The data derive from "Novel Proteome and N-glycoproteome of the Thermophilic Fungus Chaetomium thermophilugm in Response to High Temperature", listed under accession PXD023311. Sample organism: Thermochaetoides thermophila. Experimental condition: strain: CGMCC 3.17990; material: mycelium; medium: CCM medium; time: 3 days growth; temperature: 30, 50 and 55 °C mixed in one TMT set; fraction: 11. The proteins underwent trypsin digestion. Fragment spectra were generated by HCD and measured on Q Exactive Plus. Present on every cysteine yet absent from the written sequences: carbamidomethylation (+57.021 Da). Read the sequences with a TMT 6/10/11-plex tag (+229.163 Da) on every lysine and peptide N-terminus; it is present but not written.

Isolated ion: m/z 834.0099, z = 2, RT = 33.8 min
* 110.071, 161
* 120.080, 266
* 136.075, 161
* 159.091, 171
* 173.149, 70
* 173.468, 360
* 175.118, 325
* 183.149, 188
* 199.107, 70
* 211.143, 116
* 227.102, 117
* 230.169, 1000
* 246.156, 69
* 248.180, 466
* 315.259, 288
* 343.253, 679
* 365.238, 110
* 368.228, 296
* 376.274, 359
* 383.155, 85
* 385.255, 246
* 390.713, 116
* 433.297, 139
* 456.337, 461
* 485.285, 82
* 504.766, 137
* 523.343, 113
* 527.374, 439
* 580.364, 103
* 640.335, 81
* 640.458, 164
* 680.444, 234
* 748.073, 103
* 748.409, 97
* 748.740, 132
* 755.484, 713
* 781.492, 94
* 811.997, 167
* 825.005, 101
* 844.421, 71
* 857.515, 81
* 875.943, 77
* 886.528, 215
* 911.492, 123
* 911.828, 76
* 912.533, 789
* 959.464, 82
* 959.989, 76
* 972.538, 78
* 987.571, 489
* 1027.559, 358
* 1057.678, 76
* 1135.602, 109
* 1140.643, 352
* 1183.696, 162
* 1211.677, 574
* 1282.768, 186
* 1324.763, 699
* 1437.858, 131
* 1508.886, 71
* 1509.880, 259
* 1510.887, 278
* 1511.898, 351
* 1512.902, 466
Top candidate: LLALDMTPVVPLR
Probability correct: 0.99
PTMs: only the fixed ones
Elemental formula: C74[13C]4H136N17[15N]O19S
Intensity explained: 60%
Bond coverage: 10 of 12
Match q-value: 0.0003
Protein's organism: Chaetomium thermophilum
Peak assignments:
175.118  y1
183.149  int. PL-CO
199.107  int. TP
211.143  int. PL
230.169  intact tag
315.259  a1
343.253  b1
368.228  y3-NH3
385.255  y3
456.337  b2
527.374  b3
640.458  b4
680.444  y6
755.484  b5
781.492  y7
825.005  precursor-H2O++
886.528  b6
912.533  y8
987.571  b7
1027.559  y9
1140.643  y10
1183.696  b9
1211.677  y11
1282.768  b10
1324.763  y12